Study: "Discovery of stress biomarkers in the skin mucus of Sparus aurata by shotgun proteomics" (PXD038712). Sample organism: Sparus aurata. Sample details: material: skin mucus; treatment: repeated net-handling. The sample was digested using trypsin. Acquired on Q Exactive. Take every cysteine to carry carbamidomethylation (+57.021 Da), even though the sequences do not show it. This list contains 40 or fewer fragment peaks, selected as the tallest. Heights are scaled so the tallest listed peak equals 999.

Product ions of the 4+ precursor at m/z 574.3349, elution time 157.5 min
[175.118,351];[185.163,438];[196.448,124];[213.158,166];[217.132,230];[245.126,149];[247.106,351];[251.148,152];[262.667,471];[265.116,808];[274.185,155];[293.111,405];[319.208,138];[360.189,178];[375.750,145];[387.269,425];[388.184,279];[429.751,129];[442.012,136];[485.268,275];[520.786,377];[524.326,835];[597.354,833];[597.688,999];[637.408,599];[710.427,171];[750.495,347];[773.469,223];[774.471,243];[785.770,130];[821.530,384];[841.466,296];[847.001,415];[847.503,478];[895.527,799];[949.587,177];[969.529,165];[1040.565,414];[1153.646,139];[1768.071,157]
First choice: EYIVPFIRPVMQALLHIVR (99%)
Mods: none
Chemical formula: C109H176N28O24S
Mass error: -1.2 ppm
Cleavages seen: 12 of 18
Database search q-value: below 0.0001
Source protein: Importin 7 (IPO7, A0A671WA35)
Position in protein: 533-551
Species: Sparus aurata
Precursor neutral mass: 2293.310 Da
Peak annotations: y15^3+i 597.688 | y4 524.326 | y15^3 597.354 | a2 265.116 | y15^2 895.527 | y5 637.408 | y14^2+i 847.503 | y4^2 262.667 | int. IV-28 185.163 | y3 387.269 | y14^2 847.001 | b2 293.111 | y7 821.530 | y1 175.118 | y6 750.495 | b3-18 388.184 | int. PF-28 217.132 | y13^2 773.469 | y8 949.587 | int. PFIRPV 710.427 | int. IV 213.158 | y2 274.185 | int. LH 251.148 | int. PF 245.126 | y6^2 375.750 | y5^2 319.208